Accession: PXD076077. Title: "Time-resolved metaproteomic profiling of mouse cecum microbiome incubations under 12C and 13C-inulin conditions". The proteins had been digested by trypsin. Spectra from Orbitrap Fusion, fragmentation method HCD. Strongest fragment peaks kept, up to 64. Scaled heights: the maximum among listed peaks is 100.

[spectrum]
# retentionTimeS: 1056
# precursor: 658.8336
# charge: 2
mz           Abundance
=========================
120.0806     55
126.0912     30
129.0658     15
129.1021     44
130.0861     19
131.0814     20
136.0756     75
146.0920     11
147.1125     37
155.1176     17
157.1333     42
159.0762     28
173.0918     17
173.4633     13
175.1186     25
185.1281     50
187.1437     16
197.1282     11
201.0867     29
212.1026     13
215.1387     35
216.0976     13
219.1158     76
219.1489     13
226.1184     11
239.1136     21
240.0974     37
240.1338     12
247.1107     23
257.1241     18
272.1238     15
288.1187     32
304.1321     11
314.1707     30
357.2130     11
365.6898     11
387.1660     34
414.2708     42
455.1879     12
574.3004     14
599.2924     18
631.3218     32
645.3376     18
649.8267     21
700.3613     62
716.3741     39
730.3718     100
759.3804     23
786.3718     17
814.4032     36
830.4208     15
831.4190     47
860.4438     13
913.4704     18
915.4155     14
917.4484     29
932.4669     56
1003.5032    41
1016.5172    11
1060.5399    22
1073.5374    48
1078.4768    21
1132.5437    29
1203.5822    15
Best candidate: IAEATTPEEVTR, probability 0.90
Mods: none
Molecular formula: C55H93N15O22
Bonds covered: 7 of 11
Observed mass: 1315.653 Da
Stretches of unproven order: P7-T11
Ions assigned: 157.1333 -> a2; 175.1186 -> y1; 185.1281 -> b2; 272.1238 -> internal AEA; 314.1707 -> b3; 365.6898 -> y6^2; 649.8267 -> prec-H2O^2; 730.3718 -> y6; 831.4190 -> y7; 932.4669 -> y8; 1003.5032 -> y9; 1132.5437 -> y10; 1203.5822 -> y11